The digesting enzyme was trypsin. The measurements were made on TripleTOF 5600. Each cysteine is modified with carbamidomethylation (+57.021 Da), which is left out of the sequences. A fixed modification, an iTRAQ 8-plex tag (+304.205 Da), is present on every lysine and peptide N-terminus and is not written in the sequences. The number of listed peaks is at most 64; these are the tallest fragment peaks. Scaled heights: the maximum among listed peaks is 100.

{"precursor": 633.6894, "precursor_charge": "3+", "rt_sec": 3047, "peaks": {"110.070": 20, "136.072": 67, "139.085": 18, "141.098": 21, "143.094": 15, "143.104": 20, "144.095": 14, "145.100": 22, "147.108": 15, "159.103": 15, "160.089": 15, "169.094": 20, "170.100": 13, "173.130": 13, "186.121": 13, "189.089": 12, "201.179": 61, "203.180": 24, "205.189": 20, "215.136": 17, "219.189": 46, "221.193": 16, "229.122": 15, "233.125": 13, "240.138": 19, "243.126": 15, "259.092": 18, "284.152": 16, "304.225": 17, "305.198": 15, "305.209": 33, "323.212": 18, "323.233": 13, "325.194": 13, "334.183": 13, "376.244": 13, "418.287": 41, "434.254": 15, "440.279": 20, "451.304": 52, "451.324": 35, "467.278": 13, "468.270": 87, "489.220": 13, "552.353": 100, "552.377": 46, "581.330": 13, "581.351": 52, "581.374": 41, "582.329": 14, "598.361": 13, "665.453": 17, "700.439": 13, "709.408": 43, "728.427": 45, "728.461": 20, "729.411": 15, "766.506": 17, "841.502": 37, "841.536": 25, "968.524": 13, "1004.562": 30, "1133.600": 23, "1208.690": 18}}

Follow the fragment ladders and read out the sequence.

The precursor ion (m/z 633.6894, charge 3+) has a neutral mass of 1898.046 Da.

y series from the C-terminal end, starting value H2O + H+ (19.018):
y1 451.324: +432.306 = K(+304.21)
y2 552.377: +101.053 = T
y3 665.453: +113.076 = L/I
y4 766.506: +101.053 = T
From the final y ion to the full peptide (MH+): 1132.55 = an unassigned stretch

From a start of one proton (1.007), the b ions read from the N-terminal end:
b1 468.270: +467.263 = Y with the terminal +304.21
b2 581.351: +113.081 = L/I
b3 728.427: +147.076 = F
b4 841.502: +113.075 = L/I
b5 1004.562: +163.060 = Y
b6 1133.600: +129.038 = E

The match is YIFLYETITK (calculated mass 1898.101 Da). The mass differences alone cannot distinguish L from I.

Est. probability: 0.99
Fragment matches: {"y1": 451.324, "y2": 552.377, "y3": 665.453, "y4": 766.506, "b1": 468.270, "b2": 581.351, "b3": 728.427, "b4": 841.502, "b5": 1004.562, "b6": 1133.600, "a1": 440.279, "a3": 700.439, "Imm-Y": 136.072, "tag ion": 305.209}